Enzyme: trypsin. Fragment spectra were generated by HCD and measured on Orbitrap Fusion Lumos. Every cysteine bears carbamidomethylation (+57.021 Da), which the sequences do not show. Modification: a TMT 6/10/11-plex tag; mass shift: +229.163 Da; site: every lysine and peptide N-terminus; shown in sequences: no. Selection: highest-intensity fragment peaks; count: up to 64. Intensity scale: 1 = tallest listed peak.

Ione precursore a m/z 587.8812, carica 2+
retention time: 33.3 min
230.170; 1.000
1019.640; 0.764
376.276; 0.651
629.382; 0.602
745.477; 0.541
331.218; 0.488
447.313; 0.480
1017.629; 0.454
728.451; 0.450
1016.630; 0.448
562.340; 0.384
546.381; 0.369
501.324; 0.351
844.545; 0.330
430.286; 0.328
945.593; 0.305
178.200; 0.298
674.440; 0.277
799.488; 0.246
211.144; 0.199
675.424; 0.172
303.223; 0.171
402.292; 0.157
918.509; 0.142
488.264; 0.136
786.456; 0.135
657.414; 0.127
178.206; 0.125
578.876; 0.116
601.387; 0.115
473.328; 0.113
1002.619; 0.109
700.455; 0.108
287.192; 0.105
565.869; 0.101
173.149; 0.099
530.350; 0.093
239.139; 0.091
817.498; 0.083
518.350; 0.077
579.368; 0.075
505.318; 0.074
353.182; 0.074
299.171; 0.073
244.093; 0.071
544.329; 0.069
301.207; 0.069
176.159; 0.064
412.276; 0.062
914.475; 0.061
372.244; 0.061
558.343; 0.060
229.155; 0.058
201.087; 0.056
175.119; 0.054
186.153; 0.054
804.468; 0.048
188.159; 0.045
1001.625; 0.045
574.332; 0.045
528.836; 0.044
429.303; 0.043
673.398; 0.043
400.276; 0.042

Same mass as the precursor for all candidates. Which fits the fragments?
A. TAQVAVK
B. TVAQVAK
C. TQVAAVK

B. b and y ions that find a matching peak: 6 for A, 12 for B and 7 for C.

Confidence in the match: 99%
Interpreted peaks: 230.17 -> intact tag | 299.17 -> int. VAQ | 303.22 -> a1 | 331.22 -> b1 | 376.28 -> y1 | 402.29 -> a2 | 412.28 -> b2-H2O | 429.30 -> y2-H2O | 430.29 -> b2 | 447.31 -> y2 | 473.33 -> a3 | 501.32 -> b3 | 546.38 -> y3 | 578.88 -> prec-H2O 2+ | 579.37 -> prec-NH3 2+ | 601.39 -> a4 | 629.38 -> b4 | 657.41 -> y4-NH3 | 674.44 -> y4 | 700.46 -> a5 | 728.45 -> b5 | 745.48 -> y5 | 799.49 -> b6 | 844.55 -> y6